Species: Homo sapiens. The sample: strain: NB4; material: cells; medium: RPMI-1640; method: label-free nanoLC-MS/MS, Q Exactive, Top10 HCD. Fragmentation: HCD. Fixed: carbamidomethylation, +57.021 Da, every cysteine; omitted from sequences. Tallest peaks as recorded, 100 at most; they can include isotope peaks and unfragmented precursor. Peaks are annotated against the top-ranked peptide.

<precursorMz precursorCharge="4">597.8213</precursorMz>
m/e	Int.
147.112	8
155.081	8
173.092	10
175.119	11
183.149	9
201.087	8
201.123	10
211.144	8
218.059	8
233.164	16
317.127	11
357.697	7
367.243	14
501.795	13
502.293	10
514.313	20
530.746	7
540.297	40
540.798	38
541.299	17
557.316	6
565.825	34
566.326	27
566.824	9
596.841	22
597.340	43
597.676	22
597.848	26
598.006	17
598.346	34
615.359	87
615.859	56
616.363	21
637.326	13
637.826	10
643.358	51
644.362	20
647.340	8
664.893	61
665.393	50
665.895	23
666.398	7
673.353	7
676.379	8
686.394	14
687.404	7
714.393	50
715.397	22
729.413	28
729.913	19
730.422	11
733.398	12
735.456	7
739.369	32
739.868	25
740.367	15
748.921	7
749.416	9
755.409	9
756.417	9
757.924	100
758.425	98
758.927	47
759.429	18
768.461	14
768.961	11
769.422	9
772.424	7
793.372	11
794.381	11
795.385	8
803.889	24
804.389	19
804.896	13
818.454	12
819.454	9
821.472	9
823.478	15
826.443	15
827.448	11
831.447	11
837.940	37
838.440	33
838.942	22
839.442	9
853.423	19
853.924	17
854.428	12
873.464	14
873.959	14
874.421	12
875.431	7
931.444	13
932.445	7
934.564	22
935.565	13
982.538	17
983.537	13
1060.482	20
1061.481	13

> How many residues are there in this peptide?
A total of 20 residues.

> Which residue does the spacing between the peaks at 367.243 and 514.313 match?
The residue mass of phenylalanine (F) is 147.068, which matches the gap of 147.070.

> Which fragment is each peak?
175.12: y1
733.40: y6
501.80: y8^2
565.83: y9^2
615.36: y10^2
664.89: y11^2
729.41: y12^2
757.92: y13^2
837.94: y14^2
873.46: y15^2
367.24: b3
514.31: b4
643.36: b5
714.39: b6
357.70: b6^2
874.42: b7
931.44: b8
1060.48: b9
530.75: b9^2
557.32: y9-NH3^2
748.92: y13-H2O^2
749.42: y13-NH3^2
686.39: a6
173.09: int EA-CO
183.15: int PL-CO
201.09: int EA
211.14: int PL
218.06: int CG
502.29: y8^2+i
566.33: y9^2+i
566.82: y9^2+2i
615.86: y10^2+i
616.36: y10^2+2i
644.36: b5+i
665.39: y11^2+i
665.90: y11^2+2i
666.40: y11^2+3i
715.40: b6+i
729.91: y12^2+i
758.43: y13^2+i
758.93: y13^2+2i
759.43: y13^2+3i
838.44: y14^2+i
838.94: y14^2+2i
839.44: y14^2+3i
873.96: y15^2+i
875.43: b7+i
932.45: b8+i
1061.48: b9+i

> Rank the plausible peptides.
RPLFEACGEVVQIRPIFSNR (99%)

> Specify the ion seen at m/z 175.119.
The signal at m/z 175.119 corresponds to y1, namely the last residue (R), charge 1+.

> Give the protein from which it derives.
Spliceosome associated factor 3, U4/U6 recycling protein (SART3, Q15020), residues 723 to 742.